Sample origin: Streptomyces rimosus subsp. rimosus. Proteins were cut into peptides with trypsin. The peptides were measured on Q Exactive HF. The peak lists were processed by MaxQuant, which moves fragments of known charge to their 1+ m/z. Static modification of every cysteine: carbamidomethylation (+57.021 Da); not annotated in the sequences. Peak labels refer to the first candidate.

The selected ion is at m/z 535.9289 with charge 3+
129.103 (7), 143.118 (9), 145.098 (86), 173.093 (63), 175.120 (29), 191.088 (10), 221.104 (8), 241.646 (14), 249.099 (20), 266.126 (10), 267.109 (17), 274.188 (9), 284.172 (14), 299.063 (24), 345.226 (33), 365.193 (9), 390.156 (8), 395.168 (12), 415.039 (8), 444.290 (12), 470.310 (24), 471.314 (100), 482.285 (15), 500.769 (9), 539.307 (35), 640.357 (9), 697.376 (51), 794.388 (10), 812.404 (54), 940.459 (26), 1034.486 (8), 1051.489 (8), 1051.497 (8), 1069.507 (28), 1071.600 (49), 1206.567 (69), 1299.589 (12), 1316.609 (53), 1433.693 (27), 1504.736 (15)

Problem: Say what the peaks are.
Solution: 175.120: y1; 274.188: y2; 345.226: y3; 482.285: y4; 241.646: y4^2+; 539.307: y5; 640.357: y6; 697.376: y7; 812.404: y8; 940.459: y9; 1069.507: y10; 1206.567: y11; 1433.693: y13; 1504.736: y14; 173.093: b2; 794.388: b7; 1051.489: y10-H2O; 1316.609: y12-H2O; 145.098: a2; 249.099: int HE-H2O; 266.126: int QH; 267.109: int HE; 365.193: int VQH; 395.168: int QHE

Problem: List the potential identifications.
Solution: TAVQHEQN[Deamidated]GTGHAVR
Estimated probability: 0.99
Close rivals: none close

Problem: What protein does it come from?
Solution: Bifunctional protein GlmU (glmU, A0ABY3ZA39), residues 76 to 90.

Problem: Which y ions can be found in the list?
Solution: y1, y2, y3, y4, y5, y6, y7, y8, y9, y10, y11, y13 and y14.